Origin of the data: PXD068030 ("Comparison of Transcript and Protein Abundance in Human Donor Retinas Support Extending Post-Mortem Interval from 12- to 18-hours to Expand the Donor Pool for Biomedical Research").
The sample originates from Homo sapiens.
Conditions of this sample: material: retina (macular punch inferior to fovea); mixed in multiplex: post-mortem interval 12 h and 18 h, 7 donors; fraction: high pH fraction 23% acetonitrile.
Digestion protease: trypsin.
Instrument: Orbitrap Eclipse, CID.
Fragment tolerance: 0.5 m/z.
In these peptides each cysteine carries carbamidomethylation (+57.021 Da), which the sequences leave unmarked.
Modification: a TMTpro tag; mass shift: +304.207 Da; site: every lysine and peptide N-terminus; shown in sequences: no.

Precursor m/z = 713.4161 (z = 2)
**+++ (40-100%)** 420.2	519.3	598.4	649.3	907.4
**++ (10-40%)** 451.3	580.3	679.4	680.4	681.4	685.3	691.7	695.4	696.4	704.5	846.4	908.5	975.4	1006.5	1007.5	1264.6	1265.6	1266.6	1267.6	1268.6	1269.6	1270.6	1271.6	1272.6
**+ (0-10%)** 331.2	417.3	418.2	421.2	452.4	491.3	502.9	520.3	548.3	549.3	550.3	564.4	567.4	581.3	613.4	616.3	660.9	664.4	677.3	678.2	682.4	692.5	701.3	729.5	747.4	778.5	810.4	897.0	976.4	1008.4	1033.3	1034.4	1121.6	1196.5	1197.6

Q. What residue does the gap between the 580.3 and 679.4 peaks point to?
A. For a gap of 99.1, the match is valine (V), with residue mass 99.1.

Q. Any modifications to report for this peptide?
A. Nope.

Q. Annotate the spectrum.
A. y_1 = 451.3 | y_2 = 580.3 | y_3 = 679.4 | y_4 = 810.4 | y_5 = 907.4 | y_6 = 1006.5 | b_1 = 420.2 | b_2 = 519.3 | b_3 = 616.3 | b_4 = 747.4 | b_5 = 846.4 | b_6 = 975.4 | b_3-H2O = 598.4 | b_4-H2O = 729.5 | a_2 = 491.3 | parent-H2O(2+) = 704.5 | b_1+i = 421.2 | y_1+i = 452.4 | b_2+i = 520.3 | y_2+i = 581.3 | y_5+i = 908.5 | b_6+i = 976.4 | y_6+i = 1007.5

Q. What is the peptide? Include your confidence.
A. DVPMVEK, 0.99

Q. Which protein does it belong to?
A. AP-3 complex subunit delta-1 (AP3D1, O14617), residues 833 to 839.

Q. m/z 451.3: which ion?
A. Assignment for m/z 451.3: y_1, i.e. the last residue (K), charge 1+.

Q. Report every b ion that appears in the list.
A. b1, b2, b3, b4, b5 and b6.